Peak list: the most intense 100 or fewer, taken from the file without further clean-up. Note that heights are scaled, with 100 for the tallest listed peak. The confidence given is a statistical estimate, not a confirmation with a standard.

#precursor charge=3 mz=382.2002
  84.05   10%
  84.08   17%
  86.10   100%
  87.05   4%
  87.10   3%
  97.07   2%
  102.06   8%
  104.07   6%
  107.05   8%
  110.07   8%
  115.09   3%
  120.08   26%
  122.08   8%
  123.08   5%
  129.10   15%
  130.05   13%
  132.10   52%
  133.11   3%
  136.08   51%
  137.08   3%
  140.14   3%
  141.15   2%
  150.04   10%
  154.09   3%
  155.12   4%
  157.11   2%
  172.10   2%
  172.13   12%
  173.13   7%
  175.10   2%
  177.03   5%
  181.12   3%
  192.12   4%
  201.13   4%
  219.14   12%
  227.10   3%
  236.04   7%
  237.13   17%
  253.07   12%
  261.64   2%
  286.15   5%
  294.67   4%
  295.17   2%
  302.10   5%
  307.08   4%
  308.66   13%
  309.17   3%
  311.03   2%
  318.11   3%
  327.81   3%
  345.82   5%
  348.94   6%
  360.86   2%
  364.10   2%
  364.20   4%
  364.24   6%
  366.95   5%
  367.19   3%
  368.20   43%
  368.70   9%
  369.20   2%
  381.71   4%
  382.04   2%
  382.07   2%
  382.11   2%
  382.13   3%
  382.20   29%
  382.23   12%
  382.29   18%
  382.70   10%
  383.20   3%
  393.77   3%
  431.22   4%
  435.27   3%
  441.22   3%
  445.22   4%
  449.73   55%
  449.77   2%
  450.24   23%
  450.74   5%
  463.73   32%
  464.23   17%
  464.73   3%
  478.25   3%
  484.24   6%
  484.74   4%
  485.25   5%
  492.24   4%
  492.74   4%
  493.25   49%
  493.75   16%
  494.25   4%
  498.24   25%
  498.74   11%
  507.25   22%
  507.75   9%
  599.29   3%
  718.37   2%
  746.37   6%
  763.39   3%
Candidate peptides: {"RERSSFYSL": 0.99}
Modified residues: none
Formula: C50H77N15O16
Calculated monoisotopic mass: 1143.5673 Da
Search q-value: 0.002
Protein match: Nuclear pore complex protein Nup133 (NUP133, Q8WUM0)
Residues: 281-289
Species: Homo sapiens
Observed mass: 1143.579 Da
Order not shown by the fragments: R1-E2, R3-S5
Peaks accounted for:
  132.10 y1
  219.14 y2
  286.15 b2
  308.66 b5++
  763.39 b6
  463.73 b7++
  507.25 b8++
  201.13 y2-H2O
  599.29 b5-NH3
  746.37 b6-NH3
  498.24 b8-H2O++
  382.20 precursor+++
  478.25 int RSSF
  84.05 immonium E-H2O
  86.10 immonium L/I
  102.06 immonium E
  120.08 immonium F
  136.08 immonium Y
  87.10 immonium L/I M+1
  133.11 y1 M+1
  137.08 immonium Y M+1
  309.17 b5++ M+1
  464.23 b7++ M+1
  464.73 b7++ M+2
  498.74 b8-H2O++ M+1
  507.75 b8++ M+1

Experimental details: Sample organism: Homo sapiens. Recorded for this sample: strain: HAP1; material: cultured cells; extract: HLA class I immunopeptides (W6/32 immunoprecipitation). Was there a digestion step? No, the peptides were measured without protease treatment. Spectra were recorded on Q Exactive HF using HCD fragmentation.